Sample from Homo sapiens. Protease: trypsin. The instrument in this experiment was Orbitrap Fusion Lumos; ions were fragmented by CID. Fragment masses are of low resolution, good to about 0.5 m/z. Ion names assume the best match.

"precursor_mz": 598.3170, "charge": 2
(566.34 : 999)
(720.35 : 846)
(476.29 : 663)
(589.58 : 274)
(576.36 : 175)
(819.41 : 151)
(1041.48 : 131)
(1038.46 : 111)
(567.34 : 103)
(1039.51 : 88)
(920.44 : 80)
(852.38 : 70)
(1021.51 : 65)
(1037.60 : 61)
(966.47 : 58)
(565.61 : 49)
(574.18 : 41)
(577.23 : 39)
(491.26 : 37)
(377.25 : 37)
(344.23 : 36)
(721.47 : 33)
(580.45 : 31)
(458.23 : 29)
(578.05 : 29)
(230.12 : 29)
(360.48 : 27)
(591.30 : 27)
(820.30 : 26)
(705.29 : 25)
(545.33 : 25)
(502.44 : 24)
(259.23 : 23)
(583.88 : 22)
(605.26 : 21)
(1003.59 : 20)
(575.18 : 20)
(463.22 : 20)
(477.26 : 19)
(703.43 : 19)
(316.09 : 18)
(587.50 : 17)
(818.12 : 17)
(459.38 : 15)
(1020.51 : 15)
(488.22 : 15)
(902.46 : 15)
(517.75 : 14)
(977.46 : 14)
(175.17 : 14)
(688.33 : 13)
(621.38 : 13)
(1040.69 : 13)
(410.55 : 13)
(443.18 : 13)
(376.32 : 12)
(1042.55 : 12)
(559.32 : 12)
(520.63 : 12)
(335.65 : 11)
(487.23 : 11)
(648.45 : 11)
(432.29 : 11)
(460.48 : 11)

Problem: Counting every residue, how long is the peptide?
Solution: A total of 8 residues.

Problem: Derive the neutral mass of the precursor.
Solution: The neutral mass is 1194.619 Da, from (m/z − 1.00728) × 2.

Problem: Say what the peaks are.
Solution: 720.35 [b4], 476.29 [y4], 589.58 [precursor-H2O^2], 819.41 [b5], 920.44 [b6], 852.38 [y7], 1021.51 [b7], 574.18 [y5-NH3], 491.26 [b2], 377.25 [y3], 344.23 [b1], 721.47 [b4 isotope], 458.23 [y4-H2O], 591.30 [y5], 820.30 [b5 isotope], 705.29 [y6], 259.23 [y2-NH3], 605.26 [b3], 1003.59 [b7-H2O], 575.18 [y5-NH3 isotope], 477.26 [y4 isotope]

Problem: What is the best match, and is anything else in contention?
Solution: [+229.1629]-NFNDVTTR
How sure: 0.99

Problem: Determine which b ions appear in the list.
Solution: b1, b2, b3, b4, b5, b6 and b7.

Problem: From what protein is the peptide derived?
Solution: CD59 glycoprotein (CD59, P13987), residues 71 to 78.

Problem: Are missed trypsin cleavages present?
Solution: Count: 0.